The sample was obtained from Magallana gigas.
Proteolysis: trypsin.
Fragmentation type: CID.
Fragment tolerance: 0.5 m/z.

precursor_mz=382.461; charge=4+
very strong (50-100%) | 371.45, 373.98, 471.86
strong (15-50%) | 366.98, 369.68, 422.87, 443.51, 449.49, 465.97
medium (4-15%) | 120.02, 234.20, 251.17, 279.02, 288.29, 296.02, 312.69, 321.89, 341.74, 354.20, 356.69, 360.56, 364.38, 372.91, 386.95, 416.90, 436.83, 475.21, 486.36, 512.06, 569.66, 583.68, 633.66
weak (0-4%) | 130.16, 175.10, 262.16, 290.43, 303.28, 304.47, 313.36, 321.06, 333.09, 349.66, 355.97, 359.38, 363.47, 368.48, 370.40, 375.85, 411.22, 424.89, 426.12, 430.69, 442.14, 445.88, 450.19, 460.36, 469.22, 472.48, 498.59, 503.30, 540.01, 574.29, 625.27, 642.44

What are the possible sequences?
#1 NFKDHINQNLKR (99%)

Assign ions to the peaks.
471.86  y11^3+
371.45  b9^3+
422.87  y10^3+
443.51  y7^2+
369.68  b6-17^2+ or b6-18^2+
416.90  y10-18^3+ or y10-17^3+
341.74  y8^3+
296.02  y7^3+
120.02  imm F
642.44  b5
262.16  b2
303.28  y2
175.10  y1

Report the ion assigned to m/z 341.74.
The peak at m/z 341.74 is y8^3+: the last 8 residues (HINQNLKR), charge 3+.